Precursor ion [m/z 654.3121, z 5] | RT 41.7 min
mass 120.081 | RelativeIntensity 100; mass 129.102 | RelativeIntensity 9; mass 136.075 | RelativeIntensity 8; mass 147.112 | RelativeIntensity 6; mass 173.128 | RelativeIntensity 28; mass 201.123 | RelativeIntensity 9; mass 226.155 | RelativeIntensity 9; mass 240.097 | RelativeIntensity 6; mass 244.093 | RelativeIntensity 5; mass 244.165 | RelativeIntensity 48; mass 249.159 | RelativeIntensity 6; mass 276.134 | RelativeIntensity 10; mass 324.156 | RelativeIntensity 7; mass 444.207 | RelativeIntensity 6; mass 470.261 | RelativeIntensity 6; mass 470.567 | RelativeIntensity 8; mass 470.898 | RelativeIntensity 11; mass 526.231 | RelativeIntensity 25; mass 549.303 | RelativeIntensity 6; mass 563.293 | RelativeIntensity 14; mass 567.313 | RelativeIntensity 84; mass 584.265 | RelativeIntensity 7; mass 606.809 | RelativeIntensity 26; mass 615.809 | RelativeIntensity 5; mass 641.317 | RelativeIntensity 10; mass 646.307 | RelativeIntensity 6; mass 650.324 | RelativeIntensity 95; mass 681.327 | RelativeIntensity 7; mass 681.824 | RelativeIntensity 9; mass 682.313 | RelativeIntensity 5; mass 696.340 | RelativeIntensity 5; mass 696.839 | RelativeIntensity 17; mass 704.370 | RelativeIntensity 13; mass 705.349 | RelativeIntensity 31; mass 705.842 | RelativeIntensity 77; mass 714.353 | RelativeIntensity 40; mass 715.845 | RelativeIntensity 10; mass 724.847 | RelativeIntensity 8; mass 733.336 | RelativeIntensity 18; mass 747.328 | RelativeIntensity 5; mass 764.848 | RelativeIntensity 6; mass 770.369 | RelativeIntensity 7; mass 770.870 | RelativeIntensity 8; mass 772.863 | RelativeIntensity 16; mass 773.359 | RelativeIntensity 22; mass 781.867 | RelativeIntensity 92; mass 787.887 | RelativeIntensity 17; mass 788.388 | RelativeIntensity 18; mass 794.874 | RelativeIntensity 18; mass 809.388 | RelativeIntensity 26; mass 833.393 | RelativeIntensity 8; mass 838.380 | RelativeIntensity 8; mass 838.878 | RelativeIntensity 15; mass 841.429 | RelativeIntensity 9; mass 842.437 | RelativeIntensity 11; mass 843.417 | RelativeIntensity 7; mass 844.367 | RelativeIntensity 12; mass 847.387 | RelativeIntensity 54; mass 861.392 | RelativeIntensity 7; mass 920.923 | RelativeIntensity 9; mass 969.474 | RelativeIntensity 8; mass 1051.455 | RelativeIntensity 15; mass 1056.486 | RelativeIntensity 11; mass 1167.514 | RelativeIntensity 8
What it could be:
1. SINEMKRLEEMSNMFQSSGVQHHPPEPK - confident, 99%
Modified residues: none
Formula: C138H219N41O45S3
Bonds covered: 17 of 27
Species: Homo sapiens
Measured neutral mass: 3266.524 Da
Peak annotations: {"immonium F": 120.081, "y12++": 650.324, "b13++": 781.867, "y5": 567.313, "y13-NH3++": 705.842, "b14++": 847.387, "y2": 244.165, "y13++": 714.353, "y13-H2O++": 705.349, "a2": 173.128, "y11++": 606.809, "b13-NH3++": 773.359, "y14++ iso1": 788.388, "y14++": 787.887, "b13-H2O++": 772.863, "b14-NH3++": 838.878, "y10++": 563.293, "y6": 704.370, "y12-H2O++": 641.317, "b12-H2O++": 715.845, "FQ internal": 276.134, "y2-H2O": 226.155, "y1-H2O": 129.102, "b2": 201.123, "y7": 841.429, "b11++ iso1": 681.824, "b15++": 920.923, "b14-H2O++": 838.380, "b12++": 724.847, "PPE internal": 324.156, "b11++": 681.327, "y4": 470.261, "y1": 147.112, "b4": 444.207, "y5-H2O": 549.303, "NE internal": 244.093, "b10++": 615.809}

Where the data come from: Source organism: Homo sapiens. Cleavage enzyme: trypsin. Fragmentation by HCD.